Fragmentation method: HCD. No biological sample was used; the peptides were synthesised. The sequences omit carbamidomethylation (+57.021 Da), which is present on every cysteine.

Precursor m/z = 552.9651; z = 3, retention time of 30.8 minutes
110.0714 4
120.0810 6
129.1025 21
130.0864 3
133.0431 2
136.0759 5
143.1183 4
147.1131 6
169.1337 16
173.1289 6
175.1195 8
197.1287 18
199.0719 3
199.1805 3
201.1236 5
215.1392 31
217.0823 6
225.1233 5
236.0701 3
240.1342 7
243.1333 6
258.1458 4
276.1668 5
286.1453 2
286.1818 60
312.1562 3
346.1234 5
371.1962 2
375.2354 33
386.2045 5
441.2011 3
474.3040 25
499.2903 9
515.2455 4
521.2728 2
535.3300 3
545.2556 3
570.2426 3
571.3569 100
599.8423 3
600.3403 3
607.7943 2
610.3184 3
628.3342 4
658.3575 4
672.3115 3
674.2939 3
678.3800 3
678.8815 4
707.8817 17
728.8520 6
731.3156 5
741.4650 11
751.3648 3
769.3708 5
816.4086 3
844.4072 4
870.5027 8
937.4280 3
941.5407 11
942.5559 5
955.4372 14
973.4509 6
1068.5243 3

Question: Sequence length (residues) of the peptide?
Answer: A total of 15 residues.

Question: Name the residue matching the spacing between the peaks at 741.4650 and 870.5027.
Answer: For a gap of 129.0377, the match is glutamate (E), with residue mass 129.0426.

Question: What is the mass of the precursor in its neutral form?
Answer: Neutral mass = 3 × (m/z − 1.00728) = 1655.873 Da.

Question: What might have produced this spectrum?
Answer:
1) ELSEEKAEGLPVVTR | very high, 99%

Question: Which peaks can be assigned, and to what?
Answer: 175.12 [y(1)], 276.17 [y(2)], 375.24 [y(3)], 474.30 [y(4)], 571.36 [y(5)], 286.18 [y(5)(2+)], 741.47 [y(7)], 870.50 [y(8)], 941.54 [y(9)], 535.33 [y(10)(2+)], 599.84 [y(11)(2+)], 707.88 [y(13)(2+)], 243.13 [b(2)], 973.45 [b(9)], 225.12 [b(2)-H2O], 312.16 [b(3)-H2O], 441.20 [b(4)-H2O], 570.24 [b(5)-H2O], 769.37 [b(7)-H2O], 955.44 [b(9)-H2O], 1068.52 [b(10)-H2O], 215.14 [a(2)], 169.13 [internal-PV-CO], 173.13 [internal-LS-CO], 197.13 [internal-PV], 199.07 [internal-SE-H2O], 201.12 [internal-LS], 217.08 [internal-SE], 240.13 [internal-EK-H2O], 258.15 [internal-EK], 346.12 [internal-SEE], 386.20 [internal-KAEG], 600.34 [y(11)(2+) isotope]

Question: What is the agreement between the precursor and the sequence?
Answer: Since the calculated m/z is 552.9649, the error works out to +0.3 ppm.

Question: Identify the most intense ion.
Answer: It is y(5) at m/z 571.3569: the last 5 residues (PVVTR), charge 1+.

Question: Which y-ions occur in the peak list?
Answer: y1, y2, y3, y4, y5, y7, y8, y9, y10, y11 and y13.

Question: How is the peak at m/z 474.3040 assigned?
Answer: It is y(4) at m/z 474.3040: the last 4 residues (VVTR), charge 1+.